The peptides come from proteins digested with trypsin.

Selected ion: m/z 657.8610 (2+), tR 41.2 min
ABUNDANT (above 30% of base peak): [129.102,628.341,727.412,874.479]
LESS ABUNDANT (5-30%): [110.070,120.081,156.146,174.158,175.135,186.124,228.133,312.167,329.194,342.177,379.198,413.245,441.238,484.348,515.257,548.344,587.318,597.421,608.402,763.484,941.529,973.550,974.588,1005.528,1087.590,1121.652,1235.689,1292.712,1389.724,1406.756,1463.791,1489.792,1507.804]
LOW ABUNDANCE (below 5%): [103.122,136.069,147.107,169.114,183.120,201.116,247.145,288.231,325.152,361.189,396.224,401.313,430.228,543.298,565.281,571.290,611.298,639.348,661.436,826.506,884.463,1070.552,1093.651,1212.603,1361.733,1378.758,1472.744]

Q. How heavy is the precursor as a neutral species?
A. A neutral mass of 1313.707 Da follows from (m/z − 1.00728) × 2.

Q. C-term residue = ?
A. Arginine [R].

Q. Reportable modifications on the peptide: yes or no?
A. The answer is no.

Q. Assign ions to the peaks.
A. {"329.194": "y3+", "515.257": "y5+", "628.341": "y6+", "727.412": "y7+", "874.479": "y8+", "973.550": "y9+", "1087.590": "y10+", "228.133": "b2+", "342.177": "b3+", "312.167": "y3-NH3+", "325.152": "b3-NH3+", "571.290": "b5-NH3+", "247.145": "internal VF", "361.189": "internal NVF", "120.081": "immonium F"}

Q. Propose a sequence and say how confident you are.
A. LNNVFVIGEPGR [high, 99%]